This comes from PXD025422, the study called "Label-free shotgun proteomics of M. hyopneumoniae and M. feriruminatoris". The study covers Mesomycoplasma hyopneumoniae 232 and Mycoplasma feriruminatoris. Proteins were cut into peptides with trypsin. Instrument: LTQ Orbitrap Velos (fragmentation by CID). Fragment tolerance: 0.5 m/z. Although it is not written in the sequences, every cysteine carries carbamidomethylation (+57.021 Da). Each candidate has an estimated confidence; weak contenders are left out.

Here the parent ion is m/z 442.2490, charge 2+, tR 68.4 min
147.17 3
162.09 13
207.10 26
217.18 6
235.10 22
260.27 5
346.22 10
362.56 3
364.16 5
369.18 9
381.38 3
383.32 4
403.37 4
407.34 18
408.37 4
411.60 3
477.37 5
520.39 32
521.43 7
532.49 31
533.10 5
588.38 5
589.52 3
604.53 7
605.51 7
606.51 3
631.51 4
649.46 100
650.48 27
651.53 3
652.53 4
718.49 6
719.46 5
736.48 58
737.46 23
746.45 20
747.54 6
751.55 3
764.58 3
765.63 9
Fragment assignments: 147.17 [y1 +K], 260.27 [y2 +I], 407.34 [y3 +F], 520.39 [y4 +I], 649.46 [y5 +E], 736.48 [y6 +S], 235.10 [b2 +FS], 364.16 [b3 +E], 477.37 [b4 +I], 737.46 [b6 +FI], 631.51 [y5-H2O], 718.49 [y6-H2O], 217.18 [b2-H2O], 346.22 [b3-H2O], 207.10 [a2], 408.37 [y3 13C], 521.43 [y4 13C], 650.48 [y5 13C]
Peptide: FSEIFIK
Reliability: 99%
Modified residues: none
Theoretical neutral mass: 882.4851 Da
Precursor mass error: -1.9 ppm
Share of listed intensity explained: 70%
Measured neutral mass: 882.483 Da
Specificity: one end was not made by the enzyme